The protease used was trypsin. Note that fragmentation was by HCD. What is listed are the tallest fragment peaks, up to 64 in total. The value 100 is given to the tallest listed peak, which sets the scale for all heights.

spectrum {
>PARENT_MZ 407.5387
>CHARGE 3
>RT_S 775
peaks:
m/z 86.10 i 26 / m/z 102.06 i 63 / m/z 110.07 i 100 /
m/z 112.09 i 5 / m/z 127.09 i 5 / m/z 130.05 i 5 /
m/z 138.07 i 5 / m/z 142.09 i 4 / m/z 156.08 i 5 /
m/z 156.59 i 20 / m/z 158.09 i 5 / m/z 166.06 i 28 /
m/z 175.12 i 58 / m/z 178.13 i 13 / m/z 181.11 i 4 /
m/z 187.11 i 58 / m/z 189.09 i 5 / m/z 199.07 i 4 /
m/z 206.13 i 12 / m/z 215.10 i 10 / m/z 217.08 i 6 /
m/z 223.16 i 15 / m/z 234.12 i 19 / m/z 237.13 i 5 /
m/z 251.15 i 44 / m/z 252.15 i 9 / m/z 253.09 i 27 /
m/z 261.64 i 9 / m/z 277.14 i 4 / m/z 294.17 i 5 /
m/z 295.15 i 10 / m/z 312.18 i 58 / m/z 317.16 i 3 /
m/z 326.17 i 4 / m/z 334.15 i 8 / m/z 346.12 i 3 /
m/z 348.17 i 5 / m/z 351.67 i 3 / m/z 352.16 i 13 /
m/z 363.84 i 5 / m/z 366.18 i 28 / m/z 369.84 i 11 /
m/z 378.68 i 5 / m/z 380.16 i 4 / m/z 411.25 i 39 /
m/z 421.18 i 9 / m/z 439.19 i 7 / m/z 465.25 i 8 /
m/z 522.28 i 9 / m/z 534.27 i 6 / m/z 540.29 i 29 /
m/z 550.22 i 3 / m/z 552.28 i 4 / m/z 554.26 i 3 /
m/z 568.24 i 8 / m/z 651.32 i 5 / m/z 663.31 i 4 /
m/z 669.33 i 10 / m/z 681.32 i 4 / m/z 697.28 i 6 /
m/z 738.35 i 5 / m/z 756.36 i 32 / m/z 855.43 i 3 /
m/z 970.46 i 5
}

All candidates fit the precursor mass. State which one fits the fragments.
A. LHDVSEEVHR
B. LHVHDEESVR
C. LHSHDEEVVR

(A)
Looking at matched b and y ions, we get 17 for A, 5 for B and 4 for C.

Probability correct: 0.99
Fragment annotation: 110.07 imm H, 102.06 imm E, 175.12 y1, 312.18 y2, 187.11 internal-VS, 251.15 b2, 411.25 y3, 756.36 y6, 540.29 y4, 366.18 b3, 253.09 internal-HD, 86.10 imm L/I, 156.59 y2^2, 223.16 a2, 352.16 internal-HDV, 206.13 y3^2, 369.84 y9^3, 669.33 y5, 295.15 y2-NH3, 215.10 internal-DV, 261.64 y4-H2O^2, 522.28 y4-H2O, 465.25 b4, 439.19 internal-HDVS, 534.27 b5-H2O, 217.08 internal-SE, 294.17 y2-H2O, 158.09 y1-NH3, 348.17 b3-H2O, 378.68 y6^2, 970.46 y8, 237.13 internal-VH, 189.09 internal-SE-CO, 112.09 imm R-NH3, 738.35 y6-H2O, 651.32 y5-H2O, 681.32 b6, 199.07 internal-SE-H2O, 326.17 y5-H2O^2, 552.28 b5, 663.31 b6-H2O, 554.26 y9^2, 855.43 y7, 346.12 internal-SEE